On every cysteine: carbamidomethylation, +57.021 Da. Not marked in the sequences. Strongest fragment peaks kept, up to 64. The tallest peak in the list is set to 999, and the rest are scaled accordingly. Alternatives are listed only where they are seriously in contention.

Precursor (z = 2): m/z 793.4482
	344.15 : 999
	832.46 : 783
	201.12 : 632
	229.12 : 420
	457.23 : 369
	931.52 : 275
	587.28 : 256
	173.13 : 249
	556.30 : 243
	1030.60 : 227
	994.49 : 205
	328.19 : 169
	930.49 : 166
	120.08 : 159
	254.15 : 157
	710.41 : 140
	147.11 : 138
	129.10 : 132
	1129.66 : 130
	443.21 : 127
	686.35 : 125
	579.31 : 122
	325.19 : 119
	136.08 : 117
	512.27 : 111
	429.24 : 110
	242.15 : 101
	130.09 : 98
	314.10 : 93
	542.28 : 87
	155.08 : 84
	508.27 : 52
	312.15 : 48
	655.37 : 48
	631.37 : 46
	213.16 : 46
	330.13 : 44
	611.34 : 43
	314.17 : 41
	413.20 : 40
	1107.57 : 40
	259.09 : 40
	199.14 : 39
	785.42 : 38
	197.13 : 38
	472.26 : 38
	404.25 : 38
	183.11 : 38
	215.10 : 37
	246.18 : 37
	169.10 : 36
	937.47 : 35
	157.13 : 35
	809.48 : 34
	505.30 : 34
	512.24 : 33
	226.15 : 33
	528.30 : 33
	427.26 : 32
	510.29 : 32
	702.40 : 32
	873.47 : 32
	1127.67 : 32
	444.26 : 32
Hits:
- DIDLVVVPGVAFDVK (99%)
Molecular formula: C74H120N16O22
Monoisotopic mass: 1584.8763 Da
Backbone bonds with an ion: 10 of 14
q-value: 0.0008
Protein match: 5-formyltetrahydrofolate cyclo-ligase (Cthe_1295, A3DEZ8)
Protein positions: 120-134
Species: Acetivibrio thermocellus
Observed mass: 1584.882 Da
Stretches of unproven order: D1-I2, P8-V10, F12-D13
Ion assignments: 120.08 is imm. F, 129.10 is y1-18, 130.09 is y1-17, 147.11 is y1, 155.08 is internal PG, 197.13 is internal VP, 199.14 is internal VV, 201.12 is a2, 213.16 is internal LV, 215.10 is internal DV, 229.12 is b2, 246.18 is y2, 254.15 is internal VPG, 325.19 is internal PGVA, 328.19 is internal DLV, 344.15 is b3, 427.26 is internal DLVV, 429.24 is a4, 457.23 is b4, 472.26 is internal PGVAF, 508.27 is y4, 528.30 is a5, 556.30 is b5, 579.31 is y5, 587.28 is internal PGVAFD, 655.37 is b6, 832.46 is y8, 931.52 is y9, 1030.60 is y10, 1129.66 is y11

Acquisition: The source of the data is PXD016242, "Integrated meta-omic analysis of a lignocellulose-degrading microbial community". Cells separated from substrate by centrifugation, bead-beating lysis, SDS-PAGE with each lane cut into 16 slices, in-gel trypsin digestion, C18 desalting; nanoLC-MS/MS on Q Exactive, 90 min gradient, data-dependent top-10, label-free quantification. Conditions of this sample: organism: SEM1b microbial consortium (Ruminiclostridium thermocellum, Coprothermobacter proteolyticus, Methanothermobacter thermautotrophicus and others); material: cells from culture; medium: spruce cellulose medium; time: 13 h. Digestion: trypsin. Peptides were fragmented with HCD and the spectra were recorded on Q Exactive.